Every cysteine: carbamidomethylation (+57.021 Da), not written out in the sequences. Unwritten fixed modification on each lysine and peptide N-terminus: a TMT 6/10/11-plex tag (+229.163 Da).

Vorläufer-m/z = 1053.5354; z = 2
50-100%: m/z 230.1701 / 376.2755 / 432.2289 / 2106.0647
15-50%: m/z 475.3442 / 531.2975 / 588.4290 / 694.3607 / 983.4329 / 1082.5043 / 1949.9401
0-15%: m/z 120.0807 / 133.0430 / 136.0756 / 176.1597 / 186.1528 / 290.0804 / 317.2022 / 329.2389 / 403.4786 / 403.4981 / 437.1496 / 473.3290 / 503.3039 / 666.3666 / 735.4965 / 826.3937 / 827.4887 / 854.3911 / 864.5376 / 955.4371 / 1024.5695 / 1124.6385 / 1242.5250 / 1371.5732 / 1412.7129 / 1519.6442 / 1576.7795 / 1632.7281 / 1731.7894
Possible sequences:
1) SDVYCEVCEFLVK, secure
Monoisotopic mass: 2105.0579 Da
Matched intensity: 88%
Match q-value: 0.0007
Source protein: Prosaposin (PSAP, P07602)
Species: Homo sapiens
Neutral mass: 2105.056 Da
Stretches of unproven order: none
Explained peaks: y1 376.28 | y2 475.34 | y3 588.43 | y4 735.50 | y5 864.54 | y6 1024.57 | y9 1412.71 | b1 317.20 | b2 432.23 | b3 531.30 | b4 694.36 | b5 854.39 | b6 983.43 | b7 1082.50 | b8 1242.53 | b9 1371.57 | a3 503.30 | a4 666.37 | a5 826.39 | a6 955.44 | precursor 2106.06 | internal-CE 290.08 | internal-CEF 437.15 | imm(F) 120.08 | imm(C(cam)) 133.04 | imm(Y) 136.08 | intact tag 230.17

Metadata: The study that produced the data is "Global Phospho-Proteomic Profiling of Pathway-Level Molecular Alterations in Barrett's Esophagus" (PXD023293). The sample comes from Homo sapiens. Conditions of this sample: material: esophageal biopsy; multiplexed: Barrett's esophagus, paired adjacent normal and non-Barrett's control biopsies. Proteins were subjected to digestion with trypsin. The experiment used Q Exactive HF-X as its mass spectrometer. Fragments with a clear isotope pattern were recalculated as singly charged ions.